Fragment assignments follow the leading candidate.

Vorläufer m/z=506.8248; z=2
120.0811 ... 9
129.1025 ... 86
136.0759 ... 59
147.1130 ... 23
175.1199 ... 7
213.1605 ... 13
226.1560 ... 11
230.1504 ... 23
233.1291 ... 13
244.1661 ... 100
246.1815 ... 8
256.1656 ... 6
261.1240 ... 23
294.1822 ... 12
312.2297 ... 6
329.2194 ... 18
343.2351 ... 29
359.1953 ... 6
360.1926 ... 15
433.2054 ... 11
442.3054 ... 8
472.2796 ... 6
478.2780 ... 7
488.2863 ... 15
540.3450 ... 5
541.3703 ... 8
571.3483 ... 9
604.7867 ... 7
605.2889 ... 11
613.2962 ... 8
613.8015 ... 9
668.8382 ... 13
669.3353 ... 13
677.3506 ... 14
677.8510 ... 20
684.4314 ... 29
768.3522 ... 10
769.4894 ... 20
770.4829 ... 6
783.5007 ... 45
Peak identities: y1 (147.1130), y2 (244.1661), y3 (359.1953), y4 (472.2796), y5 (571.3483), y6 (684.4314), y7 (783.5007), b2 (230.1504), b3 (329.2194), b4 (442.3054), b5 (541.3703), b7 (769.4894), y1-H2O (129.1025), y2-H2O (226.1560), int(VLV) (312.2297)
Possible sequences:
* TKVLVIDPK [0.99]
Modifications: none | Calculated monoisotopic mass: 1011.6328 Da | Explained intensity: 54% | Bond coverage: 7 of 8 | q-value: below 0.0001 | Organism: Methanococcus maripaludis | Neutral mass: 1011.635 Da | Residues whose order the peaks leave open: T1-K2

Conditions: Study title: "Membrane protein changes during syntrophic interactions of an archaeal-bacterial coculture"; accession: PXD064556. Species in the dataset: Nitratidesulfovibrio vulgaris str. Hildenborough and Methanococcus maripaludis S2. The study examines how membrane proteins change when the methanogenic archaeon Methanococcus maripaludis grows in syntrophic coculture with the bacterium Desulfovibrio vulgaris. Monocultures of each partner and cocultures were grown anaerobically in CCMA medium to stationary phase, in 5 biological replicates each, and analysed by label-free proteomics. Recorded for this sample: treatment: monoculture; material: whole cells; medium: CCMA medium, anaerobic, 37 °C; time: stationary phase. Digestion enzyme: trypsin. The spectra come from Orbitrap Exploris 480, and fragmentation was by HCD.